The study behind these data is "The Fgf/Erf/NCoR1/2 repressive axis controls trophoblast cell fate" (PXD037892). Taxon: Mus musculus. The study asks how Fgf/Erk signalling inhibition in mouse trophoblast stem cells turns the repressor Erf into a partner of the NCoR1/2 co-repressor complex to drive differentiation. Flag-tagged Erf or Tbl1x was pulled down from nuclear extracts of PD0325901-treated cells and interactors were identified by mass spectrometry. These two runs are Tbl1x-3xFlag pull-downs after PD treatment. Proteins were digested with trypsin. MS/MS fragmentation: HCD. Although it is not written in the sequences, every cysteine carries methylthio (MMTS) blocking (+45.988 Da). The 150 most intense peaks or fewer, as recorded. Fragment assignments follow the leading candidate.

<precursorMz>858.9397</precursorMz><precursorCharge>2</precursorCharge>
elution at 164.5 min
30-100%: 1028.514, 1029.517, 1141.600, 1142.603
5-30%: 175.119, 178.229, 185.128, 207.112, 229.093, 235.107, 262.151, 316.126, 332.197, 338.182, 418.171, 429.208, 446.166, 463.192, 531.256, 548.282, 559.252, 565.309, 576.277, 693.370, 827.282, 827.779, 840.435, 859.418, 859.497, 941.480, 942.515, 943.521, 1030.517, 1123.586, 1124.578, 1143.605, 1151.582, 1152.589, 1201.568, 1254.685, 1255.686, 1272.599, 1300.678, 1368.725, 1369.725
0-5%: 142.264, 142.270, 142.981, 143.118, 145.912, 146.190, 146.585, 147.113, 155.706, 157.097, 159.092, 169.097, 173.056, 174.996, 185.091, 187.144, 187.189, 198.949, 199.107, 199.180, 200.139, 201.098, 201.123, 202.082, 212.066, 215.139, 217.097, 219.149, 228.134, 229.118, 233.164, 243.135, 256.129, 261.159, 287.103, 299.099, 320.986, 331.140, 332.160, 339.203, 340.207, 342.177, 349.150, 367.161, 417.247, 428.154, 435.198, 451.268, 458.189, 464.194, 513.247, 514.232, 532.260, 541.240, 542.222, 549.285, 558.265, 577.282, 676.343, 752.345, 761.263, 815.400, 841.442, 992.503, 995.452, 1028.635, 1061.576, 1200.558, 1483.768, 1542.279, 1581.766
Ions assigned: y1 175.119 | internal NI-28 200.139 | internal NN-28 201.098 | internal IS 201.123 | internal SN 202.082 | a2 207.112 | b2-18 217.097 | internal NI 228.134 | internal NN 229.093 | b2 235.107 | internal SNN 316.126 | b3-18 331.140 | y2 338.182 | internal NNI 342.177 | b3 349.150 | internal SNNI 429.208 | a4 435.198 | b4-17 446.166 | y3 451.268 | b4 463.192 | b4 M+1 464.194 | y4-17 548.282 | y4-17 M+1 549.285 | b5-18 558.265 | b5-17 559.252 | y4 565.309 | b5 576.277 | b5 M+1 577.282 | y5-17 676.343 | y5 693.370 | y6 840.435 | y6 M+1 841.442 | y7 941.480 | y8 1028.514 | y8 M+1 1029.517 | y8 M+2 1030.517 | y9-18 1123.586 | y9-17 1124.578 | y9 1141.600 | y9 M+1 1142.603 | y9 M+2 1143.605 | y10 1254.685 | y10 M+1 1255.686 | y11 1368.725 | y11 M+1 1369.725
Rank 1: FSNNIISTFQNLYR, confident
Mods: none
Calculated monoisotopic mass: 1715.8631 Da
Precursor error: +1.0 ppm
Explained intensity: 71%
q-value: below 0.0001
Protein match: SR-related and CTD-associated factor 8 (Scaf8, Q6DID3)
Species: Mus musculus
Order taken from the database: F1-S2